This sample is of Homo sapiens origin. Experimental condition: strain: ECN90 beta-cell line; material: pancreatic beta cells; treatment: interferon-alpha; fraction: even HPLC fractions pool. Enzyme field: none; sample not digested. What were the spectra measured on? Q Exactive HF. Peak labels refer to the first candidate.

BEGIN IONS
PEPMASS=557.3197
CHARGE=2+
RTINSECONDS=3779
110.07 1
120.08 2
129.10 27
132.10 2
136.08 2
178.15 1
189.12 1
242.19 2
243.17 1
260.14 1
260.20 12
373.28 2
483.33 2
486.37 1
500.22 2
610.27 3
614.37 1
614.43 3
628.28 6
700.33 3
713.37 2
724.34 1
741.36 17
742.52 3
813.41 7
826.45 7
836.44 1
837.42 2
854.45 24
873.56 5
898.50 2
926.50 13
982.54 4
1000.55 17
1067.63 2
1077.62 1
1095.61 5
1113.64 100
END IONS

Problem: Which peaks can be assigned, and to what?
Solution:
132.10: y1
260.20: y2
373.28: y3
486.37: y4
614.43: y5
742.52: y6
873.56: y7
500.22: b4
628.28: b5
741.36: b6
854.45: b7
982.54: b8
242.19: y2-H2O
243.17: y2-NH3
610.27: b5-H2O
724.34: b6-NH3
836.44: b7-H2O
837.42: b7-NH3
713.37: a6
826.45: a7
1113.64: precursor
483.33: internal KQII

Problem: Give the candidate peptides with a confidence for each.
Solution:
* (pyro)-QEMKQIIKI, probability 99%